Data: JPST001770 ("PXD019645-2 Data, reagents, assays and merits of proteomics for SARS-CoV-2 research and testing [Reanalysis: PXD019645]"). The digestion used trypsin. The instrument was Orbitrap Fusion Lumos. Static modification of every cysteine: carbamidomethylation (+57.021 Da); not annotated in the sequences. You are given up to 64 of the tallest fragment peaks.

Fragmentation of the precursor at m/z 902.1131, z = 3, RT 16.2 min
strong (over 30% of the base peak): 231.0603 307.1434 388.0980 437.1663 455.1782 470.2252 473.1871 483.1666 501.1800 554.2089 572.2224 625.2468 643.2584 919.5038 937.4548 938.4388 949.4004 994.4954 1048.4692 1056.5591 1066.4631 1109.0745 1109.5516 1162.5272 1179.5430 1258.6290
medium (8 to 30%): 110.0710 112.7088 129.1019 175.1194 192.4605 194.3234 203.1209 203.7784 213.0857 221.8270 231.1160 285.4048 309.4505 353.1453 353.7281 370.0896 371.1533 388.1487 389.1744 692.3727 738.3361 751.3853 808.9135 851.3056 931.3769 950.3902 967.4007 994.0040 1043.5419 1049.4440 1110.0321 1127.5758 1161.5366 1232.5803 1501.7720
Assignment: ETTGVMVLAWDKDMAHQVQELFR - near certain
Molecular formula: C119H186N32O36S2
Calculated mass: 2703.3149 Da
Mass error: +1.0 ppm
Intensity explained: 24%
Backbone bonds with an ion: 11 of 22
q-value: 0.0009
Order taken from the database: E1-G4, V5-M6, A9-D11, K12-D13, Q17-V18, Q19-F22
Ion assignments: 110.0710 is H immonium, 175.1194 is y1, 213.0857 is b2-H2O, 371.1533 is b4-H2O, 389.1744 is b4, 470.2252 is b5-H2O, 692.3727 is y5, 751.3853 is y12²⁺, 919.5038 is y7, 937.4548 is y15²⁺, 994.0040 is y16²⁺, 1043.5419 is y17²⁺, 1056.5591 is y8, 1127.5758 is y9, 1258.6290 is y10, 1501.7720 is y12